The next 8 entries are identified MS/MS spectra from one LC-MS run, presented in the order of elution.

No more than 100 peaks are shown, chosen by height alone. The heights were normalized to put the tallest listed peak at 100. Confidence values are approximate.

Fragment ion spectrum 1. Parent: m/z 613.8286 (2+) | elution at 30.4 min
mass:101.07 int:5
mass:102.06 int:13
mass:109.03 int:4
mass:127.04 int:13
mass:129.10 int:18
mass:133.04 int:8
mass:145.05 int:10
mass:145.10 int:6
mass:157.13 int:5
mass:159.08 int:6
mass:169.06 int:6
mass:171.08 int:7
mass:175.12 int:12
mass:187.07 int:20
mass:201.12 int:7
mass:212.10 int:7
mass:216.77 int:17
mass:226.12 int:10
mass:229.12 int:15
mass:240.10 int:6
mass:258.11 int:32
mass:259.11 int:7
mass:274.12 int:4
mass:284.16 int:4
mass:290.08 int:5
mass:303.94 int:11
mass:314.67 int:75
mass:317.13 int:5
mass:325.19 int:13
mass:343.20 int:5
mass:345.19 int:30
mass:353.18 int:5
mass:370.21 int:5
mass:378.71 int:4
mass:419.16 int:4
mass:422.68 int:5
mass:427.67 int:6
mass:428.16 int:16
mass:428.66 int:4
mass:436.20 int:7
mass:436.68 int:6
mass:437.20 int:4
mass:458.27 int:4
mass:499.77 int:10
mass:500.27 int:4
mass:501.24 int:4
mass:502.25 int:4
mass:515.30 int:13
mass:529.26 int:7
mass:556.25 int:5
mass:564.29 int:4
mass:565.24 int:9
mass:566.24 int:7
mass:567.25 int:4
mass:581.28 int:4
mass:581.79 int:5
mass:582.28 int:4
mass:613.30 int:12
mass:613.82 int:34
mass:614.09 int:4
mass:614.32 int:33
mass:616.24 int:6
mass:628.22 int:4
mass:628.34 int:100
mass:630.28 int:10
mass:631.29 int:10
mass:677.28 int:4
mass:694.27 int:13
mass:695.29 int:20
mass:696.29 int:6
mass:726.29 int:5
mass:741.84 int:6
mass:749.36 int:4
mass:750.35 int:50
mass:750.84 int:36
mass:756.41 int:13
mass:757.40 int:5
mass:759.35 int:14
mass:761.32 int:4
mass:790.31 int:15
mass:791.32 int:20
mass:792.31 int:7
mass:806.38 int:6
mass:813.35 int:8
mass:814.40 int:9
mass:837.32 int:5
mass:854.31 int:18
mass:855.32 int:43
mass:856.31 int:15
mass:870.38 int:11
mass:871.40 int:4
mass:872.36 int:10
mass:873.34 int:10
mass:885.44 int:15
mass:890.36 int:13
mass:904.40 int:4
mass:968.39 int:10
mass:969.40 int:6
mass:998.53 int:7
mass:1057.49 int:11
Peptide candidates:
- VELEGGQGPGKR [90%]
Monoisotopic mass: 1225.6415 Da
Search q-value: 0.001
Protein: Integrin alpha-7 (Itga7, Q61738)
Location: 925-936
Observed mass: 1225.643 Da
Order not shown by the fragments: G5-K11
Fragment annotation: y1 +R (175.12), y8 (756.41), y8 2+ (378.71), y9 +E (885.44), y10 +L (998.53), y10 2+ (499.77), y11 2+ +E (564.29), b2 +VE (229.12), a2 (201.12), p 2+ (613.82), imm(Q) (101.07), imm(E) (102.06), y10 2+ iso1 (500.27), p 2+ iso1 (614.32)
Another precursor seems to contribute: EGALC(+57.02)EENM(+15.99)R, charge 2, m/z 612.75; its peaks: b2 (187.07), b3 (258.11), y3 (436.20), y4 (565.24), y6 (854.31)

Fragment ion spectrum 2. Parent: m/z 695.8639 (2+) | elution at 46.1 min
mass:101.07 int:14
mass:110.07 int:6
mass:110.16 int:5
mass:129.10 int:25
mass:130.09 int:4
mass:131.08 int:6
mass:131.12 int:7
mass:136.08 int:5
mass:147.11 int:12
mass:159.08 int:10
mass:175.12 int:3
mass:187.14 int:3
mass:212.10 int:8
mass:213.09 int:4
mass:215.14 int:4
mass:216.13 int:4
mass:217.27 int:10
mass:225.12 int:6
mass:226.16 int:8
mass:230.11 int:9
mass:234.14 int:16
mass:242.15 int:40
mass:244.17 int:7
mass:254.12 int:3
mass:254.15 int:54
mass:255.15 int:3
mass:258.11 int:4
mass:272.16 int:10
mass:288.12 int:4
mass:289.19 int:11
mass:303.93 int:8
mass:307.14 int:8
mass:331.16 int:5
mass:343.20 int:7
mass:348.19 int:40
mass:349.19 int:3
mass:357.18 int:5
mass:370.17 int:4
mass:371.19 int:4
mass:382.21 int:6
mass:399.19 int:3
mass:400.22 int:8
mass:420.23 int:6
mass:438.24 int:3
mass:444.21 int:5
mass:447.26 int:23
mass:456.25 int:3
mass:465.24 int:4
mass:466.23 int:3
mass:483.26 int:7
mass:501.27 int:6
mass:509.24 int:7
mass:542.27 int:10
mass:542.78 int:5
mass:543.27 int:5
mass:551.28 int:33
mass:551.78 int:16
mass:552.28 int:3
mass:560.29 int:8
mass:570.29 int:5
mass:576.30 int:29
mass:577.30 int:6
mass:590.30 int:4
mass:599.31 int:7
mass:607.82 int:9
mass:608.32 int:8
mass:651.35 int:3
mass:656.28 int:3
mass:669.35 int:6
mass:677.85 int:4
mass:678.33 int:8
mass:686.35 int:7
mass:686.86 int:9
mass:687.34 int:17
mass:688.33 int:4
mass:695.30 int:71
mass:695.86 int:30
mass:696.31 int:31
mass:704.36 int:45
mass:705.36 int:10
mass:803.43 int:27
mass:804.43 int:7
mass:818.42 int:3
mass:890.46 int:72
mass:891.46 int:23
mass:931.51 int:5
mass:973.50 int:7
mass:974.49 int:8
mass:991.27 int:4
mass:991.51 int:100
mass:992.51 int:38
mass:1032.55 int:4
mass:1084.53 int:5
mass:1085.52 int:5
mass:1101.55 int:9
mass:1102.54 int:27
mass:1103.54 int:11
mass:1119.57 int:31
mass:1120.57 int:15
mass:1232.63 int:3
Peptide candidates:
- KSDIGSRPRC(+57.02)SK [90%]
Monoisotopic mass: 1389.7147 Da
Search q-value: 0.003
Protein: Ubiquitin carboxyl-terminal hydrolase 53 (Usp53, P15975)
Location: 609-620
Observed mass: 1389.713 Da
Order not shown by the fragments: K1-S2, I4-G5, R7-C10
Fragment annotation: y1 +K (147.11), y2 +S (234.14), y6 (803.43), y7 +S (890.46), b2 +KS (216.13), b3 +D (331.16), b5 +IG (501.27), y1-H2O (129.10), y1-NH3 (130.09), y8-H2O 2+ (465.24), b5-H2O (483.26), b6-H2O (570.29), p-H2O 2+ (686.86), p 2+ (695.86), y6 iso1 (804.43), y7 iso1 (891.46)

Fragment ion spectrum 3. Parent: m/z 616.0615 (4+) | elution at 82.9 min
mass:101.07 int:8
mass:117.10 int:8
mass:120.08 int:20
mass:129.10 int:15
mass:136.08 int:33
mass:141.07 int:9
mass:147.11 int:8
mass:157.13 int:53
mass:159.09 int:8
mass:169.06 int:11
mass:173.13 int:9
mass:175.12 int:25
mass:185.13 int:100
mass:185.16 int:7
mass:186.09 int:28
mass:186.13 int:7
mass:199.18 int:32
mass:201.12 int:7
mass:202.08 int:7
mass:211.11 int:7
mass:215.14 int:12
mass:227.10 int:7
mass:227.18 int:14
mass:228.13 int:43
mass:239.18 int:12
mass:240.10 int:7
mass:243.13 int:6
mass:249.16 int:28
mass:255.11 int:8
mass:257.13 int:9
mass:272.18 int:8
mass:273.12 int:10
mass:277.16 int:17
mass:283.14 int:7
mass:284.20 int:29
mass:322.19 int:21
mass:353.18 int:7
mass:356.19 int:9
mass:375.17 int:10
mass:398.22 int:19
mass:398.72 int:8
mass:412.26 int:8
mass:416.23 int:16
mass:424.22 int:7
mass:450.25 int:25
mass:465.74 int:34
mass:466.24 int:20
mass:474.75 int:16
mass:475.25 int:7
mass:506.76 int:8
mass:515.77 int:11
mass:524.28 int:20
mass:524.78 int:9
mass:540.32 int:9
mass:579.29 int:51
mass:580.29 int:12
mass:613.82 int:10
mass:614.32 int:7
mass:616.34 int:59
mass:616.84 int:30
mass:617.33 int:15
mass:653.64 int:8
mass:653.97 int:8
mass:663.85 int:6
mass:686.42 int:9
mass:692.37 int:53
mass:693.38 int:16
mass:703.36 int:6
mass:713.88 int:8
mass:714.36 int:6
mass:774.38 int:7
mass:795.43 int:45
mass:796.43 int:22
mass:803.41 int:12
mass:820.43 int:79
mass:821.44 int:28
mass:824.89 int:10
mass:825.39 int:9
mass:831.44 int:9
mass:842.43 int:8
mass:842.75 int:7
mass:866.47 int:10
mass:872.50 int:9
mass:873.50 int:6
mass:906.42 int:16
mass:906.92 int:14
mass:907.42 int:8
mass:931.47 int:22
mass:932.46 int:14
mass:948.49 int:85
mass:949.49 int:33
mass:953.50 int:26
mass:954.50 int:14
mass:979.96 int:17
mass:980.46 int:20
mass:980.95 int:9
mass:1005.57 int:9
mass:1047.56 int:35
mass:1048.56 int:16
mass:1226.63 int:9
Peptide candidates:
- ILYLFYEDMKENPKC(+57.02)EIQK [90%]
Monoisotopic mass: 2460.2069 Da
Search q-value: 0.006
Protein: Sulfotransferase 1 family member D1 (Sult1d1, Q3UZZ6)
Location: 188-206
Observed mass: 2460.217 Da
Order not shown by the fragments: Y3-L4, E7-Q18
Fragment annotation: y1 +K (147.11), y13 2+ (824.89), y14 2+ +Y (906.42), y15 2+ +F (979.96), y15 3+ (653.64), b2 +IL (227.18), y1-H2O (129.10), a2 (199.18), imm(Q) (101.07), imm(F) (120.08), imm(Y) (136.08), y15 3+ iso1 (653.97), y13 2+ iso1 (825.39), y14 2+ iso1 (906.92), y14 2+ iso2 (907.42), y15 2+ iso1 (980.46), y15 2+ iso2 (980.95)
Another precursor seems to contribute: ALVQQLEQFR, charge 2, m/z 616.35; its peaks: y1 (175.12), b2 (185.13), b3 (284.20), y2 (322.19), b4 (412.26), y3 (450.25), b5 (540.32), y4 (579.29), y5 (692.37), y6 (820.43), y7 (948.49), y8 (1047.56)

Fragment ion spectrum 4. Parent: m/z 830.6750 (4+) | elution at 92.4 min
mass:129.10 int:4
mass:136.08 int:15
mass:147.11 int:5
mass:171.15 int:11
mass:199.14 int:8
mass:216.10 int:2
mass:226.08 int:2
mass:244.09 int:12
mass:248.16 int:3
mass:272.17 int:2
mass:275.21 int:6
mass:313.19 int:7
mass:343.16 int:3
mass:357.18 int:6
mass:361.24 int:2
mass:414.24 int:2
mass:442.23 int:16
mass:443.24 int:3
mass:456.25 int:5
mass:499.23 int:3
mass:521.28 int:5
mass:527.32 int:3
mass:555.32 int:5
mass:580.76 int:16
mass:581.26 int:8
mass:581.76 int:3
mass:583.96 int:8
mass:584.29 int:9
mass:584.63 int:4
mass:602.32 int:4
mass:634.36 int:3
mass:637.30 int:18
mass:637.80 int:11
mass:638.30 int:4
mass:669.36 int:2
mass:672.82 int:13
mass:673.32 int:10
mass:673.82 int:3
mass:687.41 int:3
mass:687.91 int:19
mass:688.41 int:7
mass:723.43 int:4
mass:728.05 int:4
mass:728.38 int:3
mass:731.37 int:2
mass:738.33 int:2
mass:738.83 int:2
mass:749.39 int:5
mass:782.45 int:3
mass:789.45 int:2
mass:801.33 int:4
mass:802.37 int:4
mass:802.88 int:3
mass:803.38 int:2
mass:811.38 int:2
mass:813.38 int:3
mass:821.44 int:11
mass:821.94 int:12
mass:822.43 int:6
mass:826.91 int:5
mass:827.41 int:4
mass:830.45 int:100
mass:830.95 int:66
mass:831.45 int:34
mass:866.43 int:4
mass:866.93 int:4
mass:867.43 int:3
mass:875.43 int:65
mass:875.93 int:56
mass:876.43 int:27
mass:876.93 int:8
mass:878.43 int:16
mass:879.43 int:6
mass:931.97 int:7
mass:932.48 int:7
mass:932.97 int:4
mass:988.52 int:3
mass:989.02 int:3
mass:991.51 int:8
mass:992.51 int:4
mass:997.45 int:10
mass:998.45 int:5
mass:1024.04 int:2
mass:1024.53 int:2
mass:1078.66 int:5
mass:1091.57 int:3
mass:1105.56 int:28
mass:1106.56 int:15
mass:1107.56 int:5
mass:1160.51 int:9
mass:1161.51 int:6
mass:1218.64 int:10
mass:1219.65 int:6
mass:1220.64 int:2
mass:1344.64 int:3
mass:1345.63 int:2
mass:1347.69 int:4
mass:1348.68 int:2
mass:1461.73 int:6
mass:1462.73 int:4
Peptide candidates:
- SPEEGAETPVYLALLPPDAEGPHGQFVQDKK [90%]
Monoisotopic mass: 3318.6408 Da
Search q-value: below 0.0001
Protein: Carbonyl reductase [NADPH] 1 (Cbr1, P48758)
Location: 243-273
Observed mass: 3318.671 Da
Order not shown by the fragments: S1-T8, P9-V10, P17-D29
Fragment annotation: y1 +K (147.11), y2 +K (275.21), y15 2+ (826.91), y16 2+ +P (875.43), y16 3+ (583.96), y17 2+ +L (931.97), y18 2+ +L (988.52), y19 2+ +A (1024.04), b8 (801.33), b10 +PV (997.45), b11 +Y (1160.51), b13 +LA (1344.64), y1-H2O (129.10), y16-H2O 2+ (866.43), int VQD (343.16), imm(Y) (136.08), y16 3+ iso1 (584.29), y16 3+ iso2 (584.63), y15 2+ iso1 (827.41), y16-H2O 2+ iso1 (866.93), y16-H2O 2+ iso2 (867.43), y16 2+ iso1 (875.93), y16 2+ iso2 (876.43), y16 2+ iso3 (876.93), y17 2+ iso1 (932.48), y17 2+ iso2 (932.97), y18 2+ iso1 (989.02), b10 iso1 (998.45), y19 2+ iso1 (1024.53), b11 iso1 (1161.51), b13 iso1 (1345.63)

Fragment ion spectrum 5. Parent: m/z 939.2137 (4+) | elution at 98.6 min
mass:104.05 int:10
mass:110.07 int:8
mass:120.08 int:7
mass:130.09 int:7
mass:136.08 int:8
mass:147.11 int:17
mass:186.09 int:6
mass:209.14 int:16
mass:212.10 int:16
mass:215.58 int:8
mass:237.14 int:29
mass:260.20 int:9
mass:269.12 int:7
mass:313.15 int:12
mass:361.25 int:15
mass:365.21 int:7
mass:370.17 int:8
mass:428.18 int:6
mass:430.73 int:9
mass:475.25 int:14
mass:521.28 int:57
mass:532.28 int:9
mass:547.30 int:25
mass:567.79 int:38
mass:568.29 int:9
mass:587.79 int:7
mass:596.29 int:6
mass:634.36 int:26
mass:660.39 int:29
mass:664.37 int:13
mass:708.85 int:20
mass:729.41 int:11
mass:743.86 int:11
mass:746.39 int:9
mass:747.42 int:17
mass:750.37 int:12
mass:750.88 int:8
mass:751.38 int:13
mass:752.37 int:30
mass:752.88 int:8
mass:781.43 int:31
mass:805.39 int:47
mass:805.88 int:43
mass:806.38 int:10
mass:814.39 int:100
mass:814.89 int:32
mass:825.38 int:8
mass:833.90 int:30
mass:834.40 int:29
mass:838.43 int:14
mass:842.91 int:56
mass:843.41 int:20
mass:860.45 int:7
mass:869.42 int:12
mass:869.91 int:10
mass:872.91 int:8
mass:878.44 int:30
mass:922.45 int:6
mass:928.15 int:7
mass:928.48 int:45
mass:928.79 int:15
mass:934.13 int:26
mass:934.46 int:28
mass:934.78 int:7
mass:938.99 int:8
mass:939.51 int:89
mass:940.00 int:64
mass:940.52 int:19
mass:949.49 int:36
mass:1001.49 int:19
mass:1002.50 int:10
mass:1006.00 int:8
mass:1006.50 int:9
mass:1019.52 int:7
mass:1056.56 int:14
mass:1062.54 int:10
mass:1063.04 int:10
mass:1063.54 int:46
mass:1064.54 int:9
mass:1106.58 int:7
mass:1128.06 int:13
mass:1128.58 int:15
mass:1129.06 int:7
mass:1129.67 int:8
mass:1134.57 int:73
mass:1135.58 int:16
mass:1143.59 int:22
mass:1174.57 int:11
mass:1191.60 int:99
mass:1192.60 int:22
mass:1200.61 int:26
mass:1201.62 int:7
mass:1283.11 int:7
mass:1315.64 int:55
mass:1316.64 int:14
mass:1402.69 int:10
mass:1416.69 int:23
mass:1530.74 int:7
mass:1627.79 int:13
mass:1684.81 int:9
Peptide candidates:
- KKLDDQSEDEALELEGPLIMPGSGSIYSSPGLYSK [90%]
Monoisotopic mass: 3752.8343 Da
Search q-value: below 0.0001
Protein: Fermitin family homolog 2 (Fermt2, Q8CIB5)
Location: 153-187
Observed mass: 3752.826 Da
Order not shown by the fragments: K1-L12, E13-L18, G22-I26, P30-S34
Fragment annotation: y1 +K (147.11), y6 (664.37), y8 +SS (838.43), y9 +Y (1001.49), y14 (1402.69), y15 2+ +P (750.37), y23 2+ (1191.60), b18 2+ (1006.00), b19 2+ +I (1062.54), b20 2+ +M (1128.06), b20 3+ (752.37), y1-NH3 (130.09), imm(M) (104.05), imm(Y) (136.08), y15 2+ iso1 (750.88), y15 2+ iso2 (751.38), y9 iso1 (1002.50), b18 2+ iso1 (1006.50), b19 2+ iso1 (1063.04)

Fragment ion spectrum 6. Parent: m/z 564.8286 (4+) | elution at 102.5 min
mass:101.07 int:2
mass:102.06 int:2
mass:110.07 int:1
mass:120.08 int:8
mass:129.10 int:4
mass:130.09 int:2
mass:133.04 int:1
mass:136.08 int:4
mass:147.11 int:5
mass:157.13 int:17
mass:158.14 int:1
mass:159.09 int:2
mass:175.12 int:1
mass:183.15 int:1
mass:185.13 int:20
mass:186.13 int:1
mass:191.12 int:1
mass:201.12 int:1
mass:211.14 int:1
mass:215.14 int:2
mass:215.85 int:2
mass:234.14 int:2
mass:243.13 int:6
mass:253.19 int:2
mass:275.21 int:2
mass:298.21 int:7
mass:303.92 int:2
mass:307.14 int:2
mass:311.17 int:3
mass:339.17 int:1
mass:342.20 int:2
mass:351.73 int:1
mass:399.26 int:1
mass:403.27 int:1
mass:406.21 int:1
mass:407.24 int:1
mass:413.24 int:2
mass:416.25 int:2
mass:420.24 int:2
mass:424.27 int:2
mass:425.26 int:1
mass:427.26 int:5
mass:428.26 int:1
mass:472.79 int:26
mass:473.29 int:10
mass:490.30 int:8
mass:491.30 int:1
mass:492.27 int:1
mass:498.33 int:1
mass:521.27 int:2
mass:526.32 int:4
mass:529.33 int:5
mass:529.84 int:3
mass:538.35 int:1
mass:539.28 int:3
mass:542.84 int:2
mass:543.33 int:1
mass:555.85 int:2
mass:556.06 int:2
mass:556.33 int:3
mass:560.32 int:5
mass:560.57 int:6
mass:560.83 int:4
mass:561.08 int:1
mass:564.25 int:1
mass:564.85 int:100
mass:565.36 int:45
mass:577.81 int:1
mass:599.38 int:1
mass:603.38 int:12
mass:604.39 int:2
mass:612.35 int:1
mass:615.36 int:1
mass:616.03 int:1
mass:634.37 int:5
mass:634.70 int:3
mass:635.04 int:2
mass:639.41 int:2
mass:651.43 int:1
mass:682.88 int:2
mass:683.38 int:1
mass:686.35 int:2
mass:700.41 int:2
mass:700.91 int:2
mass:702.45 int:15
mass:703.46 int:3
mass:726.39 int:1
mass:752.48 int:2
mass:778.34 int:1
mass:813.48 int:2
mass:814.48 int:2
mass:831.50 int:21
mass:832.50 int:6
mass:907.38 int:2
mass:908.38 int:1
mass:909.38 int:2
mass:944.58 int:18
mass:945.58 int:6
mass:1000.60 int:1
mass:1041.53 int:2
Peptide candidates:
- QGGLGPIRIPLLSDLNHQISK [99%]
Monoisotopic mass: 2255.2750 Da
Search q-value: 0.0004
Protein: Peroxiredoxin-4 (Prdx4, O08807)
Location: 169-189
Observed mass: 2255.285 Da
Order not shown by the fragments: Q1-L4, P6-I9, P10-L11, S13-D14, H17-I19
Fragment annotation: y1 +K (147.11), y2 +S (234.14), y5 +HQI (612.35), y6 +N (726.39), y7 2+ +L (420.24), y9 +SD (1041.53), y9 2+ (521.27), y10 2+ +L (577.81), y12 2+ +PL (682.88), y16 3+ (615.36), y17 3+ +G (634.37), y1-H2O (129.10), y1-NH3 (130.09), b4-NH3 (339.17), b11-H2O 2+ (542.84), b12-H2O 2+ (599.38), b14-H2O 2+ (700.41), b14-NH3 2+ (700.91), a1 (101.07), p-H2O 4+ (560.32), p-NH3 4+ (560.57), imm(H) (110.07), b11-H2O 2+ iso1 (543.33), p-NH3 4+ iso1 (560.83), p-NH3 4+ iso2 (561.08), y17 3+ iso1 (634.70), y17 3+ iso2 (635.04), y12 2+ iso1 (683.38)

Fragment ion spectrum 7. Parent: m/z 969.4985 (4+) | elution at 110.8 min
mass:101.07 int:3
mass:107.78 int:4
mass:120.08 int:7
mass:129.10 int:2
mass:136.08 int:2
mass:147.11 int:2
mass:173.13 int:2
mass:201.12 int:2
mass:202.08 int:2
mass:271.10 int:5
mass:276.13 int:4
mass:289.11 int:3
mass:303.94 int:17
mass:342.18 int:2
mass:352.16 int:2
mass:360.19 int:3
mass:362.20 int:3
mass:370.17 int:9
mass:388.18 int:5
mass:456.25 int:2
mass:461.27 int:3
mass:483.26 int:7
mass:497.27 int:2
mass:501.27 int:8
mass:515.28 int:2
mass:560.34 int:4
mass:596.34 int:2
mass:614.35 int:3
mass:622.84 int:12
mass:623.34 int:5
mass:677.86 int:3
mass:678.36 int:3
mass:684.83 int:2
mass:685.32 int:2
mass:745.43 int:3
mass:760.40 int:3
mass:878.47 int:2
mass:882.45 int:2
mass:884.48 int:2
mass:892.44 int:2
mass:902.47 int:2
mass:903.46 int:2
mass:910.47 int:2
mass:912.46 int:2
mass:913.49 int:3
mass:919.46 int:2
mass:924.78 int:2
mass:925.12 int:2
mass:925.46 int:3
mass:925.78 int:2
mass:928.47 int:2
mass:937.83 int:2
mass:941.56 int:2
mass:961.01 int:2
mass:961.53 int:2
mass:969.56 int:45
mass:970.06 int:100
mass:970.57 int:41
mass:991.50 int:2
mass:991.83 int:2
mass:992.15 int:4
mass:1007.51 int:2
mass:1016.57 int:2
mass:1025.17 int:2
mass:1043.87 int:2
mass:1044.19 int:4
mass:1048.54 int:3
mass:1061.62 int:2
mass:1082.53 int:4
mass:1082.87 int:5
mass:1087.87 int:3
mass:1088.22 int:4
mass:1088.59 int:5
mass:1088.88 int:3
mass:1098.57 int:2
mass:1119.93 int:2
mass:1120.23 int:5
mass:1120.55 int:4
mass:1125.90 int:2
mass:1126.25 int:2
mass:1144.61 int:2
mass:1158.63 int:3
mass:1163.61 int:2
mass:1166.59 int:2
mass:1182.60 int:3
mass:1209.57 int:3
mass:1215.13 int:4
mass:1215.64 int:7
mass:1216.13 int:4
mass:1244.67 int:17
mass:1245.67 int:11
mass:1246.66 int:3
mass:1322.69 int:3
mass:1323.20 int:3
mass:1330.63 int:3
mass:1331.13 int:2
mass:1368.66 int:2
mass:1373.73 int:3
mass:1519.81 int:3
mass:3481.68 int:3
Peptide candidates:
- SGGSVLLNEM(+15.99)EVTLPHVAASFSIFQPSSYHIVVNTK [90%]
Monoisotopic mass: 3873.9611 Da
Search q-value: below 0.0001
Protein: Mucin-2 (Muc2, Q80Z19)
Location: 460-495
Observed mass: 3873.965 Da
Order not shown by the fragments: S1-G3, N8-L14, H16-V17, A18-I23, F24-Q25, P26-I31, N34-T35
Fragment annotation: y1 +K (147.11), y3 +NT (362.20), y4 +V (461.27), y5 +V (560.34), y11 (1244.67), y11 2+ (622.84), y13 +FQ (1519.81), y13 2+ (760.40), y19 2+ (1048.54), y21 2+ +HV (1166.59), y22 2+ +P (1215.13), y29 3+ (1087.87), b3 +SGG (202.08), b4 +S (289.11), b5 +V (388.18), b6 +L (501.27), b7 +L (614.35), y1-H2O (129.10), y12-H2O 2+ (677.86), y12-NH3 2+ (678.36), b4-H2O (271.10), b5-H2O (370.17), b6-H2O (483.26), b7-H2O (596.34), a5 (360.19), imm(Q) (101.07), imm(F) (120.08), imm(Y) (136.08), y11 2+ iso1 (623.34), y22 2+ iso1 (1215.64), y22 2+ iso2 (1216.13), y11 iso1 (1245.67), y11 iso2 (1246.66)

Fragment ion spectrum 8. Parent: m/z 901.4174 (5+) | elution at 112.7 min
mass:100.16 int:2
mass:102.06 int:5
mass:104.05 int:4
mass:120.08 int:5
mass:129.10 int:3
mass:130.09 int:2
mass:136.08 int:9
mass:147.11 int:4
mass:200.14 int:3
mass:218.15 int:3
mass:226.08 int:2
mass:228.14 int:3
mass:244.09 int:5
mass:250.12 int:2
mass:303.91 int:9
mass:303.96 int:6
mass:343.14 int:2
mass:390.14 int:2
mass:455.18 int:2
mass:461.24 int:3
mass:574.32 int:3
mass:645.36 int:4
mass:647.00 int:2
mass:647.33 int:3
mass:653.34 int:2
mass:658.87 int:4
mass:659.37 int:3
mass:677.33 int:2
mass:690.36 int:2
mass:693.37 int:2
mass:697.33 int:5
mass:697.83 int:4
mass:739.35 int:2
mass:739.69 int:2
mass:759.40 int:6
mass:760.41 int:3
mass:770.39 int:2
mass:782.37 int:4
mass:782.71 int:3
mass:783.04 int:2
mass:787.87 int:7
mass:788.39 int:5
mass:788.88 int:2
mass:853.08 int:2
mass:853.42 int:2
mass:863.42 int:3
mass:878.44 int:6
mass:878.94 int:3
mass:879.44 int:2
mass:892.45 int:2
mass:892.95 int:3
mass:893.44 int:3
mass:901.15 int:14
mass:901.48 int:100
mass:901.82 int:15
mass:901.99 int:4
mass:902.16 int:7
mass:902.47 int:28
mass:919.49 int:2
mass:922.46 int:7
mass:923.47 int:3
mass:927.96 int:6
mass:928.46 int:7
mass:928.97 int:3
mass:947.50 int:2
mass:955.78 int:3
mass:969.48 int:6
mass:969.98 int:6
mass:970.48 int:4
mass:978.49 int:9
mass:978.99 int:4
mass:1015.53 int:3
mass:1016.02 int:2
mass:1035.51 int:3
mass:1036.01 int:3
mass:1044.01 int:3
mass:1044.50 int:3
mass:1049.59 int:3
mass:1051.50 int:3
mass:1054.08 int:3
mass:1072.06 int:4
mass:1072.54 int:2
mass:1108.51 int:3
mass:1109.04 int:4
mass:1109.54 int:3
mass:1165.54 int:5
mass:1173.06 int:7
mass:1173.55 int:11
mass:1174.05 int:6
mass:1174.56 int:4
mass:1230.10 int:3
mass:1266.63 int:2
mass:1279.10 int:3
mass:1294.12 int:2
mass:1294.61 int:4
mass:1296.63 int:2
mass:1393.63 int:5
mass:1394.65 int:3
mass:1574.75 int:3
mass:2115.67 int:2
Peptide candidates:
- KKEFEELIDSNHDGIVTMEELENYMDPMNEYNALNEAK [90%]
Monoisotopic mass: 4502.0240 Da
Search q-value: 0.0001
Protein: 45 kDa calcium-binding protein (Sdf4, Q61112)
Location: 282-319
Observed mass: 4502.051 Da
Order not shown by the fragments: E3-I15, L21-E22, N23-D26, P27-M28, N35-E36
Fragment annotation: y1 +K (147.11), y2 +A (218.15), y4 +NE (461.24), y5 +L (574.32), y6 +A (645.36), y7 +N (759.40), y8 +Y (922.46), y9 +E (1051.50), y10 +N (1165.54), y12 +PM (1393.63), y12 2+ (697.33), b2 2+ +KK (129.10), b15 2+ (878.44), b16 2+ +V (927.96), b17 2+ +T (978.49), b18 2+ +M (1044.01), b19 2+ +E (1108.51), b19 3+ (739.35), b20 2+ +E (1173.06), b20 3+ (782.37), b22 2+ +LE (1294.12), y1-NH3 (130.09), y2-H2O (200.14), b17-H2O 2+ (969.48), b18-NH3 2+ (1035.51), int EN-H2O (226.08), int LN (228.14), int EN (244.09), int PMN (343.14), imm(E) (102.06), imm(M) (104.05), imm(F) (120.08), imm(Y) (136.08), y12 2+ iso1 (697.83), b19 3+ iso1 (739.69), y7 iso1 (760.41), b20 3+ iso1 (782.71), b20 3+ iso2 (783.04), b15 2+ iso1 (878.94), b15 2+ iso2 (879.44), y8 iso1 (923.47), b16 2+ iso1 (928.46), b16 2+ iso2 (928.97), b17-H2O 2+ iso1 (969.98), b17-H2O 2+ iso2 (970.48), b17 2+ iso1 (978.99), b18-NH3 2+ iso1 (1036.01), b20 2+ iso1 (1173.55), b20 2+ iso2 (1174.05), b20 2+ iso3 (1174.56)

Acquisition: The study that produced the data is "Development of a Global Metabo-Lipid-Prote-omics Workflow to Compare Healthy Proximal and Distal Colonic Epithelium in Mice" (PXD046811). Sample origin: Mus musculus. Sample conditions: genotype: wild type; health: healthy. The enzyme used for digestion was trypsin. Acquisition details: instrument Q Exactive HF-X, fragmentation HCD.